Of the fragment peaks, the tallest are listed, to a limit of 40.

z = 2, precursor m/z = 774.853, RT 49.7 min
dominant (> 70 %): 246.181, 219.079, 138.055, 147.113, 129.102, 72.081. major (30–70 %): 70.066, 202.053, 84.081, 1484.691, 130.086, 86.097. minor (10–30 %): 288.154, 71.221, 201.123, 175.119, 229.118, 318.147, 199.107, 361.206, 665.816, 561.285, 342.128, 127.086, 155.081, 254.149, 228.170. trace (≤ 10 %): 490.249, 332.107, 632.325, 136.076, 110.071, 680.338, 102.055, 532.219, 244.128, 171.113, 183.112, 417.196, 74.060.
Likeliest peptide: AM[Oxidation]VEEGHFAAEDVK
Conf.: confident, 99%
PTMs: oxidation on M2 | Bond coverage: 8 of 13 | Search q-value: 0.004 | Protein's organism: Homo sapiens | Termini: one end was not made by the enzyme | Order not shown by the fragments: A1-M2, E4-F8
Annotated peaks: 72.081 imm. V | 84.081 imm. K-17 | 102.055 imm. E | 110.071 imm. H | 129.102 y1-18 | 130.086 y1-17 | 147.113 y1 | 155.081 b2-64 | 201.123 internal-VE-28 | 219.079 b2 | 228.170 y2-18 | 229.118 internal-VE | 246.181 y2 | 254.149 b3-64 | 318.147 b3 | 361.206 y3 | 490.249 y4 | 561.285 y5 | 632.325 y6 | 665.816 y12^2

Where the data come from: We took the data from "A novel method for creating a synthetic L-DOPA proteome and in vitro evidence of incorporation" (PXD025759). The sample comes from Homo sapiens. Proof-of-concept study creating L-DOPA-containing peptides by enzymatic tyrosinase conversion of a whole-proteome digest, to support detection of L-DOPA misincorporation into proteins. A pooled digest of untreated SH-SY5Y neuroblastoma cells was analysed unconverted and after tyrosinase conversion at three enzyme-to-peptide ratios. Sample conditions: strain: SH-SY5Y; material: cell lysate tryptic digest (pooled, untreated cells); treatment: tyrosinase conversion; dose: tyrosinase:peptide 1:1. Digestion: trypsin. MS/MS acquired on Q Exactive.